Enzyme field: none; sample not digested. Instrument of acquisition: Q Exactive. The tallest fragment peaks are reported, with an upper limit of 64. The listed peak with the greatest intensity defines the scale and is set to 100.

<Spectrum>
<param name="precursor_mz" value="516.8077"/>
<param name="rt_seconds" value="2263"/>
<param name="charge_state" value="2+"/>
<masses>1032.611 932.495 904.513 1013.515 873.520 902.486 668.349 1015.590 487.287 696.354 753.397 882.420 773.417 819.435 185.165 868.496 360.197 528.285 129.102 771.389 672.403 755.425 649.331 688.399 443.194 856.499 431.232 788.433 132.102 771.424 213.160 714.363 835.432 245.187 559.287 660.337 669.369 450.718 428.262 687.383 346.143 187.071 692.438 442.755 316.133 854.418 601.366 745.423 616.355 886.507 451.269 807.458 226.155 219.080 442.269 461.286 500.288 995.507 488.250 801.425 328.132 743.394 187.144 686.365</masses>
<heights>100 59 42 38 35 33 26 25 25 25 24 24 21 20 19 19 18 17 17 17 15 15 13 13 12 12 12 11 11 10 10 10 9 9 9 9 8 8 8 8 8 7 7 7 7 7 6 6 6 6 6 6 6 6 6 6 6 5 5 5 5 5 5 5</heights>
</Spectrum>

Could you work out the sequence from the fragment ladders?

Precursor m/z 516.8077 at 2+ works out to 1031.601 Da neutral mass.

From the C-terminus, the y series, with water plus one proton (19.018) as its origin:
y1 132.102: +113.084 = L/I
y2 245.187: +113.085 = L/I
y ion 692.438: +447.251 = residues not identified by this step
y ion 807.458: +115.020 = D
y ion 904.513: +97.055 = P
Step from the final y ion to the whole peptide (MH+): 128.10 = K

Beginning at a proton (1.007), read the b ions from the N-terminus:
b2 226.155: +225.148 = a gap (could be K + P, in either order)
b4 488.250: +262.095 = a gap (could be D + F, or M + M, in either order)
b5 616.355: +128.105 = K
b6 687.383: +71.028 = A
b7 788.433: +101.050 = T
Subtracting water and the last b ion from MH+: 226.16 = a gap consistent with L/I + L/I

From b 488.250, y 692.438 and the neutral mass: 147.07 = F

The matched peptide reads KPDFKATLL and has a calculated mass of 1031.602 Da. The steps do not tell L from I, so the letters chosen there are not shown by the ladders.

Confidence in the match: 0.99
Peak annotations: 132.102 (y1), 226.155 (b2), 245.187 (y2), 442.755 (b8-NH3(2+)), 451.269 (b8(2+)), 488.250 (b4), 616.355 (b5), 669.369 (b6-H2O), 687.383 (b6), 692.438 (y6), 771.389 (b7-NH3), 788.433 (b7), 807.458 (y7), 886.507 (y8-H2O), 904.513 (y8), 1032.611 (precursor)